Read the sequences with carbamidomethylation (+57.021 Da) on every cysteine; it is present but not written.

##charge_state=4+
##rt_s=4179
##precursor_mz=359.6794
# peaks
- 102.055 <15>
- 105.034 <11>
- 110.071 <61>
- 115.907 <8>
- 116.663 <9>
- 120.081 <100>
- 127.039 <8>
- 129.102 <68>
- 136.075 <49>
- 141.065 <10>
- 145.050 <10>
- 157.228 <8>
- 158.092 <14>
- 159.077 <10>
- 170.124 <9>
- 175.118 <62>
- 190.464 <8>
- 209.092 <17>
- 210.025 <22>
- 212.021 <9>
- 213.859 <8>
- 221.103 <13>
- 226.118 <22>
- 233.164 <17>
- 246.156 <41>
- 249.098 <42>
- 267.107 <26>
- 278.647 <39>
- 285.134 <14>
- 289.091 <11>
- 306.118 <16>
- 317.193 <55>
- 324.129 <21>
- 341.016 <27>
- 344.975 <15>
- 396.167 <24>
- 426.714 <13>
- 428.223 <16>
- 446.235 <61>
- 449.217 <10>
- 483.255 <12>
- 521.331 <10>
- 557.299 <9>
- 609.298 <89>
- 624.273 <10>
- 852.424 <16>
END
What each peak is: y1 175.12, y2 246.16, y3 317.19, y4 446.24, y5 609.30, y7 852.42, y7^2 426.71, y8^2 483.26, b3 324.13, y1-NH3 158.09, y4-H2O 428.22, b3-H2O 306.12, a2 159.08, int. EH-H2O 249.10, int. EH 267.11, int. HF 285.13, imm E 102.06, imm H 110.07, imm F 120.08, imm Y 136.08
Potential peptides:
  GEHFLDKYEAAR (near certain, 99%)
Molecular formula: C64H94N18O20
Theoretical neutral mass: 1434.6892 Da
Precursor error: -0.5 ppm
Matched intensity: 64%
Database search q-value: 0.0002
Precursor neutral mass: 1434.688 Da
Order taken from the database: G1-H3, D6-K7

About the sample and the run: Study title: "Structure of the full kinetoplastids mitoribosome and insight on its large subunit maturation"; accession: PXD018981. The study's record names Leishmania tarentolae and Trypanosoma cruzi cruzi. The protease here was trypsin. The spectra were recorded on Q Exactive.